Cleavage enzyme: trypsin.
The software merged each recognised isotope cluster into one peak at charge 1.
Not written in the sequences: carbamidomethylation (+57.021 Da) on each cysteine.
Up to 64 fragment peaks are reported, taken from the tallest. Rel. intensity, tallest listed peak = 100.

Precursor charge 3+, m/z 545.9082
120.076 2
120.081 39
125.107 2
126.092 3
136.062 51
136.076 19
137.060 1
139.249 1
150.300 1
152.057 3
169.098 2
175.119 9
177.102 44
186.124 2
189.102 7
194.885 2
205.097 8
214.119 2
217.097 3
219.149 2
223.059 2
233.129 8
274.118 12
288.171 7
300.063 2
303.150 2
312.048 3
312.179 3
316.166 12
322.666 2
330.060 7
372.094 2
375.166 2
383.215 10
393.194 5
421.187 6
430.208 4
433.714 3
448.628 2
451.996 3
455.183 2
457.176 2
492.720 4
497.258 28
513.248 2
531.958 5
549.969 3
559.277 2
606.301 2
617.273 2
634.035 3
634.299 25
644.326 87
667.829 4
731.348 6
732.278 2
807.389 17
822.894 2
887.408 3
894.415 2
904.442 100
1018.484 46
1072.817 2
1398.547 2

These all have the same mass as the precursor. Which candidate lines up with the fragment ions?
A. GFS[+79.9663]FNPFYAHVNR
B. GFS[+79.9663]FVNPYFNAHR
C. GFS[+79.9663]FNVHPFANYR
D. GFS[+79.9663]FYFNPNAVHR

Answer: B

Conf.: 99%
Peaks accounted for: 120.081 = imm(F), 136.076 = imm(Y), 175.119 = y1, 177.102 = a2, 186.124 = int VN-CO, 205.097 = b2, 214.119 = int VN, 274.118 = b3-H3PO4, 312.179 = y2, 322.666 = y5²⁺, 372.094 = b3, 375.166 = int NPY, 383.215 = y3, 421.187 = b4-H3PO4, 497.258 = y4, 513.248 = p-H3PO4³⁺, 559.277 = y9²⁺, 634.299 = b6-H3PO4, 644.326 = y5, 731.348 = b7-H3PO4, 732.278 = b6, 807.389 = y6, 887.408 = y7-NH3, 894.415 = b8-H3PO4, 904.442 = y7, 1018.484 = y8